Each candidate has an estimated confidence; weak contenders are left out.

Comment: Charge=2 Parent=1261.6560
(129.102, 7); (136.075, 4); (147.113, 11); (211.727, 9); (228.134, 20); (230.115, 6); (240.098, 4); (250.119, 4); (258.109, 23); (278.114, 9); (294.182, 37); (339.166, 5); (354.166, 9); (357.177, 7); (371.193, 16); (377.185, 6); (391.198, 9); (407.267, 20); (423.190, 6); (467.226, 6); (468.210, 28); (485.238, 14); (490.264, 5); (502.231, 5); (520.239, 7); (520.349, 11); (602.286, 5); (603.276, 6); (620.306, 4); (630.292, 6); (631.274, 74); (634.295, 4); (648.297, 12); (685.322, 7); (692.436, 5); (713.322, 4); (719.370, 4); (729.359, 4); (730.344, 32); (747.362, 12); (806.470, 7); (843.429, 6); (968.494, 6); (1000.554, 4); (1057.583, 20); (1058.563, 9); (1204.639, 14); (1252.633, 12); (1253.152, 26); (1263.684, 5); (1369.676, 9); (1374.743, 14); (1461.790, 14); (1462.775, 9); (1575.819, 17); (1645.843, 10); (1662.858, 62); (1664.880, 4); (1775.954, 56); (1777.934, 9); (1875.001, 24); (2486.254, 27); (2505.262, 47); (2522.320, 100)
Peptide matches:
#1 QELNYVLSNSLGFGGHNATLIFK | confident
Precursor mass error: +0.4 ppm
Intensity explained: 72%
Bonds covered: 18 of 22
Protein match: 3-oxoacyl-[acyl-carrier-protein] synthase 2 (fabF, O34340)
Protein's organism: Bacillus subtilis
Residues whose order the peaks leave open: Q1-E2, L11-G12, G15-H16, A18-T19
Assignments:
129.102	y1-H2O
136.075	Y immonium
147.113	y1
228.134	int. LN
230.115	a2
240.098	b2-H2O
250.119	int. NY-CO
258.109	b2
278.114	int. NY
294.182	y2
339.166	int. ELN-H2O
354.166	b3-NH3
357.177	int. ELN
371.193	b3
377.185	int. NYV
391.198	int. LNY
407.267	y3
467.226	b4-H2O
468.210	b4-NH3
485.238	b4
490.264	int. LNYV
520.239	int. ELNY
520.349	y4
620.306	a5
630.292	b5-H2O
631.274	b5-NH3
648.297	b5
692.436	y6
719.370	a6
729.359	b6-H2O
730.344	b6-NH3
747.362	b6
806.470	y7
843.429	b7-NH3
1000.554	y9
1057.583	y10
1204.639	y11
1252.633	precursor-H2O++
1253.152	precursor-NH3++
1374.743	y13
1461.790	y14
1575.819	y15
1645.843	y16-NH3
1662.858	y16
1775.954	y17
1875.001	y18

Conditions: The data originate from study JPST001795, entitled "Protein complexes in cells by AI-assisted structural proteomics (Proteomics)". Biological source: Bacillus subtilis subsp. subtilis str. 168. Conditions of this sample: strain: 168. Digestion of the proteins employed trypsin. Acquisition instrument: Q Exactive.